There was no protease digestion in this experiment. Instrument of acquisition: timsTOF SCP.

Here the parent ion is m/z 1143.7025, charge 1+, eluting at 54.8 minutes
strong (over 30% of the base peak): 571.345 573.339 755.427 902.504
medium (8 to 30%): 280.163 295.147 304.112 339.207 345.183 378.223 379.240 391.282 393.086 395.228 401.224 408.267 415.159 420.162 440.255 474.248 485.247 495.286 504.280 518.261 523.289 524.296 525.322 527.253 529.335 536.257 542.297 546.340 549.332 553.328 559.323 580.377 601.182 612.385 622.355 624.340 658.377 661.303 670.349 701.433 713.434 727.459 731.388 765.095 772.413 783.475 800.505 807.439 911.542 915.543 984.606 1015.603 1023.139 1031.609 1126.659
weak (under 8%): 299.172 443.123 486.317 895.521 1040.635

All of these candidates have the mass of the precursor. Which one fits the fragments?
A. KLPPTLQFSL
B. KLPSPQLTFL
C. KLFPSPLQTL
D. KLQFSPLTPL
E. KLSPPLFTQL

It is C, KLFPSPLQTL. Matched b and y fragment ions: 2 for A, 2 for B, 9 for C, 3 for D and 3 for E.

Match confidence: 90%
Fragment assignments: 339.207 int(PLQ), 395.228 int(PSPL), 440.255 int(PLQT), 486.317 b4, 523.289 int(PSPLQ), 553.328 y5-H2O, 571.345 y5, 573.339 b5, 624.340 int(PSPLQT), 658.377 y6, 755.427 y7, 783.475 b7, 902.504 y8, 911.542 b8, 1015.603 y9, 1126.659 prec-NH3